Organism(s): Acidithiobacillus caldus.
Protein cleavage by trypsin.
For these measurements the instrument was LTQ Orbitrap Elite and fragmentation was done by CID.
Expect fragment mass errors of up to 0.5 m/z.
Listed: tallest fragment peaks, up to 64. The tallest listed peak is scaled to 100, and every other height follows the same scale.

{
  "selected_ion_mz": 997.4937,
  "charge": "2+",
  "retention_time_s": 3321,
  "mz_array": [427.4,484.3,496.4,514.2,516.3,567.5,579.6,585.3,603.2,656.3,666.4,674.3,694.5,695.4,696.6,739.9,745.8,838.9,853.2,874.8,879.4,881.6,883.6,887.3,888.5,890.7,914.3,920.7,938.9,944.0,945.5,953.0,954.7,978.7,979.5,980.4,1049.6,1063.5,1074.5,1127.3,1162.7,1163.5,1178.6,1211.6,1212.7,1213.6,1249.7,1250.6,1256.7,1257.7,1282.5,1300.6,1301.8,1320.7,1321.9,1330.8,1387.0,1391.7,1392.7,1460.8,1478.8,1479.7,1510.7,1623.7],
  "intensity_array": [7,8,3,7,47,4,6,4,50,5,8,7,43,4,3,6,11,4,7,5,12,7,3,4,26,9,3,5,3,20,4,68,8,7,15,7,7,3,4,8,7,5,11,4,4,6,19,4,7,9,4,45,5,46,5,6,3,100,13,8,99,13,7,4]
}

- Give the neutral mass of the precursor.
  1992.973 Da, obtained as 2 × (m/z − 1.00728).

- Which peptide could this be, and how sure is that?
  DVRLPLPEEEAAASPEAEA (confidence 99%)

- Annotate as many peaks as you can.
  1391.7 (b13), 1478.8 (b14), 953.0 (b18²⁺), 603.2 (y6), 516.3 (y5), 1320.7 (b12), 1300.6 (y13), 694.5 (b6), 888.5 (b17²⁺), 944.0 (b18-H2O²⁺), 1249.7 (b11), 1479.7 (b14 13C), 1392.7 (b13 13C), 1178.6 (b10), 890.7 (y17²⁺), 1460.8 (b14-H2O), 666.4 (a6), 484.3 (b4), 1510.7 (y15), 1049.6 (b9), 674.3 (y7), 1301.8 (y13 13C), 1321.9 (b12 13C), 656.3 (y7-H2O), 1623.7 (y16), 1282.5 (y13-H2O), 585.3 (y6-H2O), 695.4 (b6 13C), 1250.6 (b11 13C), 1074.5 (y11), 945.5 (y10)

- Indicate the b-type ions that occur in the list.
  b4, b6, b9, b10, b11, b12, b13, b14, b17 and b18.

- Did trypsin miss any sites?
  The sequence shows 1: after R3.

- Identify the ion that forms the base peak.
  The ion observed at m/z 1391.7 is b13. It represents the first 13 residues (DVRLPLPEEEAAA), charge 1+.

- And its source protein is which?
  RNA-binding protein Hfq (hfq, A0A1E7YTU3), residues 70 to 88.